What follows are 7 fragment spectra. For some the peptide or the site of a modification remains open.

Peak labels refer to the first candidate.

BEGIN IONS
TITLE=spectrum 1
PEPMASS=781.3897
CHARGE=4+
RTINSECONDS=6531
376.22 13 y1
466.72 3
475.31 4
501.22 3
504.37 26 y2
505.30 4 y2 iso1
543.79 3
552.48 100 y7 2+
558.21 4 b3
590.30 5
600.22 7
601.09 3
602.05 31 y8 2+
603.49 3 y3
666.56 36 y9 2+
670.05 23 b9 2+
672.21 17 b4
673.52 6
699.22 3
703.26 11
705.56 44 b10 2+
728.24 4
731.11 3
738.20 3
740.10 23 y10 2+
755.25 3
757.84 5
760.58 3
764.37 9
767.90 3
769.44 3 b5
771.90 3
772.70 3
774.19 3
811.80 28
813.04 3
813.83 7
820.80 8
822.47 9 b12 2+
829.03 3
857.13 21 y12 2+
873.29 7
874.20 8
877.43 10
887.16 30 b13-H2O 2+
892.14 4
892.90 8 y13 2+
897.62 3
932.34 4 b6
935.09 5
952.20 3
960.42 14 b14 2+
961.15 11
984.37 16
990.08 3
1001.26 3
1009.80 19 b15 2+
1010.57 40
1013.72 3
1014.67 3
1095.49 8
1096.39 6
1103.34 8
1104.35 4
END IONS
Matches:
* [TMT6plex]-NTLNPYYNEAFSFEVPC[Carbamidomethyl]DQVQK[TMT6plex] as its M+1 isotope: confident, 99%
Mods: a TMT 6/10/11-plex tag on the N-terminus, carbamidomethylation on C17 and a TMT 6/10/11-plex tag on K22
Matched intensity: 60%
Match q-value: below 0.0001

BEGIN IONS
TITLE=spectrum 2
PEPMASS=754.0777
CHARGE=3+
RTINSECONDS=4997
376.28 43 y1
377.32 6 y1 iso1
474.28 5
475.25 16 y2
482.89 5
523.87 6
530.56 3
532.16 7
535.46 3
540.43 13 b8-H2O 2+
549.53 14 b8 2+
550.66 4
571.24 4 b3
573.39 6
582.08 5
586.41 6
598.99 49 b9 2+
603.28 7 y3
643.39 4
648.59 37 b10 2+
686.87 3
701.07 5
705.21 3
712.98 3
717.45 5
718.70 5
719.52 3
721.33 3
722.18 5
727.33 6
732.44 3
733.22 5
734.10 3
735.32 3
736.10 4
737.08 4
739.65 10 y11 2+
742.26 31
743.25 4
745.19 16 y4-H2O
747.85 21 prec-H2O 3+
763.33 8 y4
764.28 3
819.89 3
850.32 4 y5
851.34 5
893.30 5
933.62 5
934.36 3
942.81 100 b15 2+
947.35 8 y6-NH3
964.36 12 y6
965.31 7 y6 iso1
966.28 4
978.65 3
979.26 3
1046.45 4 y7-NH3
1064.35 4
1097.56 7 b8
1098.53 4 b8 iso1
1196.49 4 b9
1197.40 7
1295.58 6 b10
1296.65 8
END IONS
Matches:
* [TMT6plex]-NLNPNDSIVVNSC[Carbamidomethyl]QVK[TMT6plex] as its M+1 isotope: confident, 99%
Mods: a TMT 6/10/11-plex tag on the N-terminus, carbamidomethylation on C13 and a TMT 6/10/11-plex tag on K16
Matched intensity: 66%
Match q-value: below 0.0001

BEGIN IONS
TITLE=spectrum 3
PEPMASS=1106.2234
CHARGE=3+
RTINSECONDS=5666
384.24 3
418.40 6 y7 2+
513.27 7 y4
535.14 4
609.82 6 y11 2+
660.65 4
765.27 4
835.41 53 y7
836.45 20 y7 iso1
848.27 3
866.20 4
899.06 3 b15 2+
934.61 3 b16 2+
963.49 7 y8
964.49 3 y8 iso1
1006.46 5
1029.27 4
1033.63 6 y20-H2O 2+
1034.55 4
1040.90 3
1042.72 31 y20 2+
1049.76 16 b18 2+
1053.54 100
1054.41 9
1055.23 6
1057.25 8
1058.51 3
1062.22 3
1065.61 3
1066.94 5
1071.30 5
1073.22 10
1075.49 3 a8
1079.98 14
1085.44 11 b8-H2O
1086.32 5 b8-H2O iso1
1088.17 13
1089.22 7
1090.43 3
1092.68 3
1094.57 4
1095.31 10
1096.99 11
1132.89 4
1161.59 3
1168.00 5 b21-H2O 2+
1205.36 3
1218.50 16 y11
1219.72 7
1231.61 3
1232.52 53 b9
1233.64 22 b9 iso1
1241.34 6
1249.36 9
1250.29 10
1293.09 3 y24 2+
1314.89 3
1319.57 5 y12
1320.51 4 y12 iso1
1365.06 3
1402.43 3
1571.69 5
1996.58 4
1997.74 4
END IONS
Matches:
* [TMT6plex]-SVVESDQEEPPGLEAAETPSAQPPQPLQR as its M+1 isotope: probable, 90%
Mods: a TMT 6/10/11-plex tag on the N-terminus
Matched intensity: 47%
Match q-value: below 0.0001

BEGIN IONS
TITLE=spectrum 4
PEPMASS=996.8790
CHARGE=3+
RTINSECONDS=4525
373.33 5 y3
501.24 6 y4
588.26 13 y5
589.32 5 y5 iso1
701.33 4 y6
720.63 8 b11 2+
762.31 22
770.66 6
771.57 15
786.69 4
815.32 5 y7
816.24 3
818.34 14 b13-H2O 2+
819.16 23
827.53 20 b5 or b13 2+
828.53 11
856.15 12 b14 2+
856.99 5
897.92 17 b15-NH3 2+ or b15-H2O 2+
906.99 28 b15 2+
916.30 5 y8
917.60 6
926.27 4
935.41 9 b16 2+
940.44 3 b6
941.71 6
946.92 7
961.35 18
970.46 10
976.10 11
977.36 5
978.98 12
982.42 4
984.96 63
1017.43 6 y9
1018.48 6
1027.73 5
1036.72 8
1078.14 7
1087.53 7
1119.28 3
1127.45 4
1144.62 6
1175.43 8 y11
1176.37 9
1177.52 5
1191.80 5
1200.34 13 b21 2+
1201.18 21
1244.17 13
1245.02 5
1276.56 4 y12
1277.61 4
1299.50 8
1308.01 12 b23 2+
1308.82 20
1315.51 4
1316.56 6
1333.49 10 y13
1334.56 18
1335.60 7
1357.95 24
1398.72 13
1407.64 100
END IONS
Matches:
* [TMT6plex]-HLAYLIADQGQTLGTGTTTNLSQVVR as its M+2 isotope: likely, 75%
* [TMT6plex]-HLAYLIADQ[Deamidated]GQTLGTGTTTNLSQVVR as its M+1 isotope: unlikely, 10%
* [TMT6plex]-HLAYLIADQGQ[Deamidated]TLGTGTTTNLSQVVR as its M+1 isotope: unlikely, 10%

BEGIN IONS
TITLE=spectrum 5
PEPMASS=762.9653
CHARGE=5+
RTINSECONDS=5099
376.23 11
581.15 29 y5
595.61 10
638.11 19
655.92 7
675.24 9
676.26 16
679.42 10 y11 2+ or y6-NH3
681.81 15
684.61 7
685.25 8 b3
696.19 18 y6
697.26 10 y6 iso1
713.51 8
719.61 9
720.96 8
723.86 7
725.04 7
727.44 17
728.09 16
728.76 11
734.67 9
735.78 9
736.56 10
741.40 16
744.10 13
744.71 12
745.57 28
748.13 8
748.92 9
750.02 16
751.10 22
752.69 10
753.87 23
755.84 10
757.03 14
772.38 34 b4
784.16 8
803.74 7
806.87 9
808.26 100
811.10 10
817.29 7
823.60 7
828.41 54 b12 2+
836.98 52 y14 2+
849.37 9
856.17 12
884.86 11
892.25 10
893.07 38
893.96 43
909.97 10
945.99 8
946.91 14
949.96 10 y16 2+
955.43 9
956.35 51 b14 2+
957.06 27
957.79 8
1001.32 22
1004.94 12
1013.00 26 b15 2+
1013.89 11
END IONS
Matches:
* [TMT6plex]-EYYSEADASHC[Carbamidomethyl]IQQILESVNHC[Carbamidomethyl]HLN[Deamidated]GIVHR as its M+1 isotope: unlikely, 30%

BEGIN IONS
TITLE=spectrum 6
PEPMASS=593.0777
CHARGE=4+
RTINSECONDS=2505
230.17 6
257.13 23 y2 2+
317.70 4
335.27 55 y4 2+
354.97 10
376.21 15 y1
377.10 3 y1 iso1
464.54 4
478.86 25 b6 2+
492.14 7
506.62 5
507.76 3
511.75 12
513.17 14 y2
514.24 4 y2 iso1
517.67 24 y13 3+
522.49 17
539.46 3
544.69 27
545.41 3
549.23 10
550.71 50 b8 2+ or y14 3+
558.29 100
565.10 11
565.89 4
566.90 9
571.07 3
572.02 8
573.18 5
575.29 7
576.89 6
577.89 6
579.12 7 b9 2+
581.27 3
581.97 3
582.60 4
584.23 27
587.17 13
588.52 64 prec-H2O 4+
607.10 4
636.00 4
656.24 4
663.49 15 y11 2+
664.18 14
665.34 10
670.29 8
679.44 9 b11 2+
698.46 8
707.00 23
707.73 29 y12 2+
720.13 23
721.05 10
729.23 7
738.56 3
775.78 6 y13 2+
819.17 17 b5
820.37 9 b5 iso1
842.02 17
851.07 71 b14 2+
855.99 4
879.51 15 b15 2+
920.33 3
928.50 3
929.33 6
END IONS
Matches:
* [TMT6plex]-VVYEVHSGGTVVEN[Deamidated]GVHK[TMT6plex]: probable, 95%
Mods: a TMT 6/10/11-plex tag on the N-terminus, deamidation on N14 and a TMT 6/10/11-plex tag on K18
Matched intensity: 49%
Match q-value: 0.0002

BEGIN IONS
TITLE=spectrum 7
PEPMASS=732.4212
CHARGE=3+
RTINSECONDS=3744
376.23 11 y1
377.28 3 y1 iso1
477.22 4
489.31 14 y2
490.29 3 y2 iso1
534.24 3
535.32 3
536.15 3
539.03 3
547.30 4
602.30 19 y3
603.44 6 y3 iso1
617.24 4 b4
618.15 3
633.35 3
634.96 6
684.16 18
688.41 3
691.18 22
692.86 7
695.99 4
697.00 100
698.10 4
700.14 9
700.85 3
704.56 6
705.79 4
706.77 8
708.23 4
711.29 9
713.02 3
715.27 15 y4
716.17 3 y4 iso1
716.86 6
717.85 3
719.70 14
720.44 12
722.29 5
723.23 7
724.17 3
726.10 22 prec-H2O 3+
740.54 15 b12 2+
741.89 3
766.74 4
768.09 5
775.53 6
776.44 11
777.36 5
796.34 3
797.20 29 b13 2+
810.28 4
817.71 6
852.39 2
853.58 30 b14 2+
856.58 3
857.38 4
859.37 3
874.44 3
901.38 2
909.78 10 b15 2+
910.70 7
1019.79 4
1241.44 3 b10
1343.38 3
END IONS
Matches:
* [TMT6plex]-DQGSPPLSTETHLLLK[TMT6plex] as its M+1 isotope: confident, 99%
Mods: a TMT 6/10/11-plex tag on the N-terminus and a TMT 6/10/11-plex tag on K16
Matched intensity: 34%
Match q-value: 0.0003

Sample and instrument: Species sampled: Mus musculus. Lysates acetone precipitated, reduced, alkylated, trypsin digested, TMT labelled and mixed, high pH reversed-phase fractionated into 24 concatenated fractions; nanoLC C18 on Orbitrap Fusion Lumos in SPS-MS3 mode. Protease for the digest: trypsin. Fragmentation: CID. Fragment tolerance: 0.5 m/z.